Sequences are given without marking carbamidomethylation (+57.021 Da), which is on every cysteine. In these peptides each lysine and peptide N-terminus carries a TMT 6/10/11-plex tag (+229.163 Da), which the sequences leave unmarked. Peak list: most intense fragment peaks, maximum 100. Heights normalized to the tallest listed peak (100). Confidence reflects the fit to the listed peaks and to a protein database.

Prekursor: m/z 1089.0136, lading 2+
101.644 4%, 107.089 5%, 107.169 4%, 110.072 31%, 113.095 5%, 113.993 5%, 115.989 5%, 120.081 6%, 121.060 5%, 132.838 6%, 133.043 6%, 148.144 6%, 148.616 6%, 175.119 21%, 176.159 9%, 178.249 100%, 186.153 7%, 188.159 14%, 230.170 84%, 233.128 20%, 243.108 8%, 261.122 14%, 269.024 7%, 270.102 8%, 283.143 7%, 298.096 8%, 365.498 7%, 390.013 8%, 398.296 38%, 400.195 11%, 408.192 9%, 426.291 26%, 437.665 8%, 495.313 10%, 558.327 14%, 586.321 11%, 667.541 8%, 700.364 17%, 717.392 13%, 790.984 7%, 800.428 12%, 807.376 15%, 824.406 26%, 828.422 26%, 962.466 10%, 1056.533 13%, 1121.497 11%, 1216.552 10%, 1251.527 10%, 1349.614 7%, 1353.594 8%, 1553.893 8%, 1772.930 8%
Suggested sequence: PVCNQVECHPYFNQR
Conf.: high
Modifications: only the fixed ones
Error: -0.9 ppm
Share of listed intensity explained: 51%
Cleavages seen: 8 of 14
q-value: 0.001
Observed mass: 2176.013 Da
Assigned peaks:
| m/z | ion |
|---|---|
| 175.119 | y1 +R |
| 824.406 | y6 |
| 1121.497 | y8 +CH |
| 1349.614 | y10 +VE |
| 426.291 | b2 +PV |
| 586.321 | b3 +C |
| 700.364 | b4 +N |
| 828.422 | b5 +Q |
| 1056.533 | b7 +VE |
| 807.376 | b11²⁺ |
| 400.195 | y3-NH3 |
| 398.296 | a2 |
| 558.327 | a3 |
| 800.428 | a5 |
| 408.192 | internal-PYF |
| 110.072 | immonium H |
| 120.081 | immonium F |
| 133.043 | immonium C(cam) |
| 230.170 | cleaved tag |

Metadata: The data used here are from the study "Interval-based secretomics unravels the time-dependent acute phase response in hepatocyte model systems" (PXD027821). The specimen is from Homo sapiens. Conditions of this sample: material: secretome (cell culture supernatant). The digestion used trypsin. Mass spectrometer used: Q Exactive.